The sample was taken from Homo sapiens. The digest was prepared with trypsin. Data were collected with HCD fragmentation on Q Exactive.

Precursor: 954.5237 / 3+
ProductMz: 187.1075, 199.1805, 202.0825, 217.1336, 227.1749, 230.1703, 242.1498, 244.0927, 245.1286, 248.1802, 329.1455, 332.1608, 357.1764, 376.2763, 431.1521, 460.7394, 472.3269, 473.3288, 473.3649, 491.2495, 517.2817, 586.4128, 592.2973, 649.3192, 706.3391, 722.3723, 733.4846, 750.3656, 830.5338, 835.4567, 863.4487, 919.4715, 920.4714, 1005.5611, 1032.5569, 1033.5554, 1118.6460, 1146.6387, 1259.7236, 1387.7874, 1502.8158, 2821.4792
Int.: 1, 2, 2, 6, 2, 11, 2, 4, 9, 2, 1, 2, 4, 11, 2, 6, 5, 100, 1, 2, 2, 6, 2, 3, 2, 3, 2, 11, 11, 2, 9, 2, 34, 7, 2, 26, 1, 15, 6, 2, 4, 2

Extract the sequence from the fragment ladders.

With a charge of 3+, the precursor at m/z 954.5237 amounts to 2860.549 Da as a neutral molecule.

y-ion ladder, read starting at the C-terminus, from H2O plus a proton (19.018):
y1 376.2763: +357.2585 = K(+229.16)
y2 473.3288: +97.0525 = P
y3 586.4128: +113.0840 = L/I
y4 733.4846: +147.0718 = F
y5 830.5338: +97.0492 = P
Gap between the last y ion and the whole peptide (MH+): 2031.02 = an unresolved gap

Take a proton (1.007) as the start and read the b series from the N-terminus:
b2 491.2495: +490.2422 = a gap that could be C(+57.02) + T, or M(+15.99) + N, after taking off the terminal +229.16
b3 592.2973: +101.0478 = T
b4 649.3192: +57.0219 = G
b5 750.3656: +101.0464 = T
b6 863.4487: +113.0831 = L/I
b7 920.4714: +57.0227 = G
b8 1033.5554: +113.0840 = L/I
b9 1146.6387: +113.0833 = L/I
b10 1259.7236: +113.0849 = L/I
b11 1387.7874: +128.0638 = Q
b12 1502.8158: +115.0284 = D

From b 1502.8158, y 830.5338 and the neutral mass: 529.21 = an unresolved gap

That gives [490.2422 Da]TGTLGLLLQD[529.21 Da]PFLPK(+229.16); these steps do not settle the rest. L is written for L/I.

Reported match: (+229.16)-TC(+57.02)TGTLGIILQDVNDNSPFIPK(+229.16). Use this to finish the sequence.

490.2422 = (+229.16)-TC(+57.02) (calculated 490.241)
529.21 = VNDNS (calculated 529.213)
Total: 2860.541 Da calculated, 2860.549 Da from the precursor.

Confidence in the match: 98%
Marked peaks:
199.1805  int. II-CO
202.0825  int. NS
217.1336  int. PF-CO
227.1749  int. II
230.1703  whole tag
242.1498  int. LQ
244.0927  int. QD
245.1286  int. PF
329.1455  int. DVN
332.1608  int. SPF
357.1764  int. LQD
376.2763  y1+
431.1521  int. NDNS
473.3288  y2+
491.2495  b2+
586.4128  y3+
592.2973  b3+
649.3192  b4+
722.3723  a5+
733.4846  y4+
750.3656  b5+
830.5338  y5+
835.4567  a6+
863.4487  b6+
920.4714  b7+
1005.5611  a8+
1033.5554  b8+
1118.6460  a9+
1146.6387  b9+
1259.7236  b10+
1387.7874  b11+
1502.8158  b12+